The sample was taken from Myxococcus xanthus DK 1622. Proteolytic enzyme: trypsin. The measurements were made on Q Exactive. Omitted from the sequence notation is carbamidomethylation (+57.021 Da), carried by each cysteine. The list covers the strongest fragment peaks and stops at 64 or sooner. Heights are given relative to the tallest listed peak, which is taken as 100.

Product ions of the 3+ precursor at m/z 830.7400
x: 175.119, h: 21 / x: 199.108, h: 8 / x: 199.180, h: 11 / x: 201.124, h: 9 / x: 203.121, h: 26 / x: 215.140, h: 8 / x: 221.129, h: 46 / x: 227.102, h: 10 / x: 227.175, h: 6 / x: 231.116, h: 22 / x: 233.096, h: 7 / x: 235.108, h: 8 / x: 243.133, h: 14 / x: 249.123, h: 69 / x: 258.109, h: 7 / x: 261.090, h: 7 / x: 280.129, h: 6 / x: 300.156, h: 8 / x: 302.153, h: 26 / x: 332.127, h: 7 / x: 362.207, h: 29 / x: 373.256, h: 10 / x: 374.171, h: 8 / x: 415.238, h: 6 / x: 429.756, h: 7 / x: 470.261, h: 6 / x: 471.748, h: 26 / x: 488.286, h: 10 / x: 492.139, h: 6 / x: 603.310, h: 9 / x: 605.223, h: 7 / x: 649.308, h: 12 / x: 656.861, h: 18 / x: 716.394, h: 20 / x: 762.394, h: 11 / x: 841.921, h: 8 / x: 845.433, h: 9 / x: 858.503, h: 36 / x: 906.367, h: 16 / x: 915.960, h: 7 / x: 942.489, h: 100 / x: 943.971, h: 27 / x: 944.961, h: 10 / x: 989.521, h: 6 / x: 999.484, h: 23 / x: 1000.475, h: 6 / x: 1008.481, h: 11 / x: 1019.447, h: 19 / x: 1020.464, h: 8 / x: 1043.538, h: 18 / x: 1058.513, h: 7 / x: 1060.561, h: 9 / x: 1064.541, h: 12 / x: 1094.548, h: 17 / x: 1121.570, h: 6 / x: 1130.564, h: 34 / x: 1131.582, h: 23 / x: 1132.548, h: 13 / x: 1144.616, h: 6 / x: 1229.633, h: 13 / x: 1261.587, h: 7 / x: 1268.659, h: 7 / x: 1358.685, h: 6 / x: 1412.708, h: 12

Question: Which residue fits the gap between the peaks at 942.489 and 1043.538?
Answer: Observed difference: 101.049. Matching residue: threonine (T). Residue mass: 101.048.

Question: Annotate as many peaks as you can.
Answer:
| m/z | ion |
|---|---|
| 175.119 | y1 |
| 199.108 | TP internal |
| 199.180 | IL-CO internal |
| 203.121 | a2 |
| 215.140 | LT internal |
| 227.102 | PE internal |
| 227.175 | IL internal |
| 231.116 | b2 |
| 243.133 | LE internal |
| 302.153 | b3 |
| 373.256 | y3 |
| 415.238 | b4 |
| 471.748 | y8++ |
| 488.286 | y4 |
| 492.139 | TDCD internal |
| 603.310 | y5 |
| 716.394 | y6 |
| 841.921 | y15-NH3++ |
| 845.433 | y7 |
| 906.367 | b8 |
| 942.489 | y8 |
| 1019.447 | b9 |
| 1043.538 | y9 |
| 1130.564 | y10 |
| 1132.548 | b10 |
| 1229.633 | y11 |
| 1261.587 | b11 |
| 1358.685 | y12 |

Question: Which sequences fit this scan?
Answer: MVALTDCDILEVSTPELDDVVR
How sure: 0.99

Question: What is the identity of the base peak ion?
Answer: m/z 942.489 is identified as y8, representing the last 8 residues (PELDDVVR), charge 1+.

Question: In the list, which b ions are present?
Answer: b2, b3, b4, b8, b9, b10 and b11.

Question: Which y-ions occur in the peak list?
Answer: y1, y3, y4, y5, y6, y7, y8, y9, y10, y11 and y12.